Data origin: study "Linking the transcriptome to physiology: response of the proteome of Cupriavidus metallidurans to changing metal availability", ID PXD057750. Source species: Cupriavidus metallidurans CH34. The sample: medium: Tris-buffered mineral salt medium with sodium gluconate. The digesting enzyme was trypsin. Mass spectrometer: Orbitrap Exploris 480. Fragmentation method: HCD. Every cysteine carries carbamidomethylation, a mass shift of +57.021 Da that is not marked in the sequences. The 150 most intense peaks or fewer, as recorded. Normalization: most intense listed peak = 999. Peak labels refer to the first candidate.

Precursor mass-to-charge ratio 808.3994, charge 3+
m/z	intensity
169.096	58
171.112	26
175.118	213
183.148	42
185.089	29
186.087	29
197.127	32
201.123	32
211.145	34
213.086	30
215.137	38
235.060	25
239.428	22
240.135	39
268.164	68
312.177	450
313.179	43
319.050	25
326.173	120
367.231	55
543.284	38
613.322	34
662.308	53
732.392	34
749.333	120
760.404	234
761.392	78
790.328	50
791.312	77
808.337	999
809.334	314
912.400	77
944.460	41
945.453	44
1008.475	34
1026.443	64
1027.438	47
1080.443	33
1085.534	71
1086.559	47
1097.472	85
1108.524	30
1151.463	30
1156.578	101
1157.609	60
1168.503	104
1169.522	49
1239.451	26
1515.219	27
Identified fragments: 175.118 -> y1 +R, 662.308 -> y6, 749.333 -> y7 +S, 912.400 -> y8 +Y, 1026.443 -> y9 +N, 1097.472 -> y10 +A, 1168.503 -> y11 +A, 613.322 -> b5, 760.404 -> b6 +F, 543.284 -> b9++ +PLD, 1156.578 -> b10 +A, 1080.443 -> y10-NH3, 1027.438 -> y9 M+1
Candidate peptides:
  RIDEVFPLDAVAANYSGETAER (near certain, 99%)
Modified residues: none | Elemental formula: C105H163N29O37 | Precursor mass error: -0.0 ppm | Matched intensity: 27% | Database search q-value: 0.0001 | Organism: Cupriavidus metallidurans | Measured neutral mass: 2422.176 Da